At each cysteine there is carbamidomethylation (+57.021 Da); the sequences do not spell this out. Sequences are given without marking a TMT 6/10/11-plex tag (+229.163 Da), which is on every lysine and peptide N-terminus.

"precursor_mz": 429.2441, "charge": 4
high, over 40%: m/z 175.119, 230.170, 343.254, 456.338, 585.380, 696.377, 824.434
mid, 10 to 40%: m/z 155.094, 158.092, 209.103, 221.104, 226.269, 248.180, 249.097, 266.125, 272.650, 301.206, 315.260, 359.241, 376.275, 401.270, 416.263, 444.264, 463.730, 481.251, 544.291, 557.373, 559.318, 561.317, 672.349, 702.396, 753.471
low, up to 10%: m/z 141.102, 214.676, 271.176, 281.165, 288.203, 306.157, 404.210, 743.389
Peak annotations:
ion	m/z
y1 +R	175.119
y2 +L	288.203
y3 +A	359.241
y5 +EA	559.318
y6 +H	696.377
y7 +Q	824.434
y8²⁺ +H	481.251
b1 +L	343.254
b2 +I	456.338
b3 +E	585.380
b5 +PA	753.471
y1-NH3	158.092
y2-NH3	271.176
y7-NH3²⁺	404.210
a1	315.260
internal AH	209.103
internal HQ	266.125
internal PAH	306.157
tag ion	230.170
Peptide: LIEPAHQHEAALR (99%)
Chemical formula: C73[13C]4H125N22[15N]O21; Calculated mass: 1712.9525 Da; Mass error: -3.0 ppm; Cleavages seen: 10 of 12; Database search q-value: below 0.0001; From protein: Mediator of RNA polymerase II transcription subunit 26 (MED26, O95402); Position in protein: 83-95; Taxon: Homo sapiens; Observed mass: 1712.947 Da; Order not fixed by the main ion series: P4-A5, E9-A10

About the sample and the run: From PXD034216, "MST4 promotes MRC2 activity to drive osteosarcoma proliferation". Sample source (organism): Homo sapiens. Conditions of this sample: strain: SaOS-2; material: osteosarcoma cells; tmt mix: MST4 overexpression and empty vector control, three replicates each. Protein digestion was performed with trypsin. How were the spectra acquired? On Orbitrap Fusion, using HCD.